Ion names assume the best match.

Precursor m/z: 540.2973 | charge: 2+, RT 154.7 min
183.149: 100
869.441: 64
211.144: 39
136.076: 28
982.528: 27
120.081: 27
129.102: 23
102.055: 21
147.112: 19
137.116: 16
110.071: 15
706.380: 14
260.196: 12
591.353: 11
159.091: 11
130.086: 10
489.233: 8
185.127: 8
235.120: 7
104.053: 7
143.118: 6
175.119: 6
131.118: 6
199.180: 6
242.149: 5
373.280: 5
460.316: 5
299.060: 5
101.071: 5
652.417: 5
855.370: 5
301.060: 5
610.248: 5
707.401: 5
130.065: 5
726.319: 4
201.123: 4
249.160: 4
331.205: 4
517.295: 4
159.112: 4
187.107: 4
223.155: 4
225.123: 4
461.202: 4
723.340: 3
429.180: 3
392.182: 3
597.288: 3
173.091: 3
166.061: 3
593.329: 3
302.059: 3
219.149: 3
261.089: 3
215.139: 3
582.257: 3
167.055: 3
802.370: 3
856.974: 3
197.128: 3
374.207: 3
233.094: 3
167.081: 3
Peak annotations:
mz,ion
104.05,M immonium
129.10,y(1)-H2O
130.09,y(1)-NH3
136.08,Y immonium
147.11,y(1)
183.15,a(2)
201.12,int(SL)
211.14,b(2)
260.20,y(2)
373.28,y(3)
374.21,b(3)
392.18,int(LYD)
460.32,y(4)
489.23,b(4)
591.35,y(5)
706.38,y(6)
869.44,y(7)
982.53,y(8)
Putative peptide: PLYDMSLLK
Confidence: 99%
Calculated mass: 1078.5733 Da | Precursor error: +6.3 ppm | Explained intensity: 59% | From protein: Prostate-specific antigen (KLK3, P07288) | Location: 99-107 | Order taken from the database: none

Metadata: Sample: Homo sapiens. The sample: material: prostate tissue (FFPE radical prostatectomy); extract: whole cell protein extract, SAX fractionated; method: Super-SILAC spike-in reference, Q Exactive. Fragmented using HCD.